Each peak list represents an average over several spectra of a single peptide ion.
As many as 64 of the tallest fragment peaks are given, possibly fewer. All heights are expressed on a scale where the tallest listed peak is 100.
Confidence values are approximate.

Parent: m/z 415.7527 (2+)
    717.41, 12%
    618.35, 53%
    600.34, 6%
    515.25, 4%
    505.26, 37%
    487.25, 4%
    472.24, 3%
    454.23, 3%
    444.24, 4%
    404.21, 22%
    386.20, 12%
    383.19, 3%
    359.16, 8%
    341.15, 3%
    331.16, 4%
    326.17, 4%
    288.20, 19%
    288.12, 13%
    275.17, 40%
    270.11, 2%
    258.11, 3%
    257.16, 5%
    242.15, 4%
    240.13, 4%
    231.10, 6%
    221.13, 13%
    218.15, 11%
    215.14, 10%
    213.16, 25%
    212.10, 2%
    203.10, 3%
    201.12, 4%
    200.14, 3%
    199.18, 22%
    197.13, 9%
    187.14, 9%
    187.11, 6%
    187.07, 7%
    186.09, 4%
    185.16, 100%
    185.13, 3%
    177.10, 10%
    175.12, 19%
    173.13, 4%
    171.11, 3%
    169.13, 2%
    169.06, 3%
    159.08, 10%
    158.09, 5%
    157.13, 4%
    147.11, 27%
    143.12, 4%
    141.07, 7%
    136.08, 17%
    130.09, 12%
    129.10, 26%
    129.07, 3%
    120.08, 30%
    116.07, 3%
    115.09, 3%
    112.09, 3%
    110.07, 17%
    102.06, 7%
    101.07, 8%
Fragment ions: 101.07 internal GA-CO, 102.06 immonium E, 129.07 internal GA, 129.10 y1-H2O, 130.09 y1-NH3, 147.11 y1, 159.08 internal EG-CO, 169.06 internal EG-H2O, 185.16 a2, 187.07 internal EG, 187.14 internal LT-CO, 197.13 internal LT-H2O, 200.14 y2-H2O, 201.12 y2-NH3, 203.10 internal TE-CO, 213.16 b2, 215.14 internal LT, 218.15 y2, 231.10 internal TE, 257.16 y3-H2O, 258.11 internal EGA, 270.11 internal TEG-H2O, 275.17 y3, 288.12 internal TEG, 359.16 internal TEGA, 386.20 y4-H2O, 404.21 y4, 487.25 y5-H2O, 505.26 y5, 600.34 y6-H2O, 618.35 y6, 717.41 y7
Match: LVLTEGAK
Conf.: 99%
Alternative assignments: n/a
Molecular formula: C37H67N9O12; Monoisotopic mass: 829.4909 Da; Share of listed intensity explained: 68%; Source protein: Cysteine synthase A (cysK, P0ABK5); Protein positions: 111-118

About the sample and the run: The sample originates from Escherichia coli. Fragmentation by HCD.